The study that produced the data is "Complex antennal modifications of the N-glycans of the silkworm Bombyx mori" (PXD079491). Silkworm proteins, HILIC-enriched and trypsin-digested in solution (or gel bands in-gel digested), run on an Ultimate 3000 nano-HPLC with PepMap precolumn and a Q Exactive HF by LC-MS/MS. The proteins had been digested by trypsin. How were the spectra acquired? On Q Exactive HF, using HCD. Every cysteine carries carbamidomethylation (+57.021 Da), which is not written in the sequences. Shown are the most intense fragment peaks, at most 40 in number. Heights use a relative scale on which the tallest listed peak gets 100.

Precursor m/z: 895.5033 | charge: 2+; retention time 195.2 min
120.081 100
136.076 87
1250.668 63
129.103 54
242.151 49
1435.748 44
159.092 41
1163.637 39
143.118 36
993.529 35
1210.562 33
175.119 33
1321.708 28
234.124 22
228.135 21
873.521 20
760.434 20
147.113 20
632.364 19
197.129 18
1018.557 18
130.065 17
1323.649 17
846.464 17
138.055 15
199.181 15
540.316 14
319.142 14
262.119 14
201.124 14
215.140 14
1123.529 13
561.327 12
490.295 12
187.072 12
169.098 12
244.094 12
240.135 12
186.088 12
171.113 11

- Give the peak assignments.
  147.113: y(1)+; 490.295: y(4)+; 561.327: y(5)+; 632.364: y(6)+; 846.464: y(8)+; 993.529: y(9)+; 1163.637: y(11)+; 1250.668: y(12)+; 1321.708: y(13)+; 1435.748: y(14)+; 242.151: b(3)+; 540.316: b(6)+; 129.103: y(1)-H2O+; 143.118: internal-GI-CO; 171.113: internal-GI; 186.088: internal-NA; 197.129: internal-TI-H2O; 215.140: internal-TI; 228.135: internal-IN; 120.081: imm(F)

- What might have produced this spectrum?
  AGIINASGLFDVAATIEK
Est. probability: 99%

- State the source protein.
  Odorant-binding protein 6 (OBP6, B8ZWK6), residues 115 to 132 (shared; other genes: 2).

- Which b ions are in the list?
  b3 and b6.

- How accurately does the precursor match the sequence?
  A theoretical m/z of 895.4884 puts the error at +16.7 ppm.